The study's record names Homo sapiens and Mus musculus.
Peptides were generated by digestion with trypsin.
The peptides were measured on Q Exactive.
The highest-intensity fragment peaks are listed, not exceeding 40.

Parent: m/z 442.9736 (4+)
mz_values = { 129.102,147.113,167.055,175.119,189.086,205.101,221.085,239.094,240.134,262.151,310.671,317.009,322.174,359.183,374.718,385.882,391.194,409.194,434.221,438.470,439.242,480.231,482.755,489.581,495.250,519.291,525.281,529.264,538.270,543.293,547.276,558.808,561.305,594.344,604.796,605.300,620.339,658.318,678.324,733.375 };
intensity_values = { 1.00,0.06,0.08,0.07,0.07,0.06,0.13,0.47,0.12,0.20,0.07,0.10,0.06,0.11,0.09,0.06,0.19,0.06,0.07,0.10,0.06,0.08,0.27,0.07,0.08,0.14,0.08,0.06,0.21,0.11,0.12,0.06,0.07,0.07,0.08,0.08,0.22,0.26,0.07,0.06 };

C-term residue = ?
Arginine [R].

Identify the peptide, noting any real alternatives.
EGVKFDESEKTKESR
Confidence in the match: almost certain, 99%

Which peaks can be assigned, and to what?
[(175.119, "y1"), (262.151, "y2"), (310.671, "y5^2"), (322.174, "y8^3"), (374.718, "y6^2"), (391.194, "y3"), (438.470, "prec-H2O^4"), (439.242, "y7^2"), (482.755, "y8^2"), (495.250, "y12^3"), (519.291, "y4"), (538.270, "y9-H2O^2"), (543.293, "b5-H2O"), (547.276, "y9^2"), (561.305, "b5"), (604.796, "y10^2"), (605.300, "y10^2 13C"), (620.339, "y5"), (658.318, "b6-H2O"), (678.324, "y11^2"), (733.375, "y12-H2O^2")]